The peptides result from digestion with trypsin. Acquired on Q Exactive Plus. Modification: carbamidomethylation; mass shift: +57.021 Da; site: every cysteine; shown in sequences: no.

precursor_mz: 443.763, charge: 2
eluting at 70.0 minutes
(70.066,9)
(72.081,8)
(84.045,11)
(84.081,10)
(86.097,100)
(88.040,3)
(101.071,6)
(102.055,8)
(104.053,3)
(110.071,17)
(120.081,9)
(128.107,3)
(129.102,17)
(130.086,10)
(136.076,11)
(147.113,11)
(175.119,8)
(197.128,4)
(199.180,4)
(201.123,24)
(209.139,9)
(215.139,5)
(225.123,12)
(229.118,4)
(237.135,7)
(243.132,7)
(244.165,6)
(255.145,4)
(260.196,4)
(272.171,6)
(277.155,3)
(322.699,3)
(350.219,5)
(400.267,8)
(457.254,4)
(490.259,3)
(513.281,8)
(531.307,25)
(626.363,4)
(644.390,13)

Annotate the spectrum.
175.119 y1 | 272.171 y2 | 400.267 y3 | 531.307 y4 | 644.390 y5 | 322.699 y5²⁺ | 243.132 b2 | 255.145 y2-NH3 | 225.123 b2-H2O | 102.055 a1 | 215.139 a2 | 70.066 imm(P) | 84.081 imm(K-NH3) | 86.097 imm(L/I) | 104.053 imm(M)

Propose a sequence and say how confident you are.
[Acetyl]-SIIMKPR
How sure: 0.98

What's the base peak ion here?
That's imm(L/I) at m/z 86.097, in other words the immonium ion of leucine or isoleucine.